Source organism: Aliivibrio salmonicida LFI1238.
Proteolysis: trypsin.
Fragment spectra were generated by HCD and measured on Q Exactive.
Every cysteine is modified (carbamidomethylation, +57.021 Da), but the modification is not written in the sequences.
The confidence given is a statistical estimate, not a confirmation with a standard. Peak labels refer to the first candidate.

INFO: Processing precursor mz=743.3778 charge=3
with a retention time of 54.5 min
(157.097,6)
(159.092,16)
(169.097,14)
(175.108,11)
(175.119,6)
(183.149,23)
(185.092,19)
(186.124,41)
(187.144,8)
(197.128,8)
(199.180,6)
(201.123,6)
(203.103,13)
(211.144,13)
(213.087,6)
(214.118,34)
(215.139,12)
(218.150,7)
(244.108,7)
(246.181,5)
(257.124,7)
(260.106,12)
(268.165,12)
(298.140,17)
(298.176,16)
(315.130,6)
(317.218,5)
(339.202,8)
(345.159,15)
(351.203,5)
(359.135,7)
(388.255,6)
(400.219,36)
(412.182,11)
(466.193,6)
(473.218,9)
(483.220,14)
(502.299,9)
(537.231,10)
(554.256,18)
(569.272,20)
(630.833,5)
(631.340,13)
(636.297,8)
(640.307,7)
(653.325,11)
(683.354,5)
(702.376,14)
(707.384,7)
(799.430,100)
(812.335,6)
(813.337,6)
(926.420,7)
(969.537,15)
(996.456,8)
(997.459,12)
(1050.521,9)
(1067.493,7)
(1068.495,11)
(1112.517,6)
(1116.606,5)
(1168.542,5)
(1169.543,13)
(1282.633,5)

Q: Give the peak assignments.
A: 159.092 imm W | 169.097 internal-PA | 183.149 internal-PI-28 | 186.124 a2 | 211.144 internal-PI | 214.118 b2 | 244.108 internal-GW | 246.181 y2 | 257.124 internal-NAA | 260.106 internal-MQ | 268.165 internal-PIG | 298.140 internal-PAE | 315.130 internal-AEN | 317.218 y3 | 339.202 internal-QPI | 345.159 b3 | 359.135 internal-GWD | 388.255 y4 | 400.219 y8^2+ | 412.182 internal-PAEN | 473.218 b4 | 483.220 internal-PAENA | 502.299 y5 | 554.256 internal-PAENAA | 569.272 internal-PIGWD | 631.340 y6 | 640.307 internal-PIGWDA | 683.354 b6 | 702.376 y7 | 799.430 y8 | 969.537 y10 | 1112.517 b10 | 1116.606 y11

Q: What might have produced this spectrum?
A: NVMQPIGWDAFGLPAENAAVK, 99%

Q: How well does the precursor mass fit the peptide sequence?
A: Taking 743.3771 as the calculated m/z, the error equals +0.9 ppm.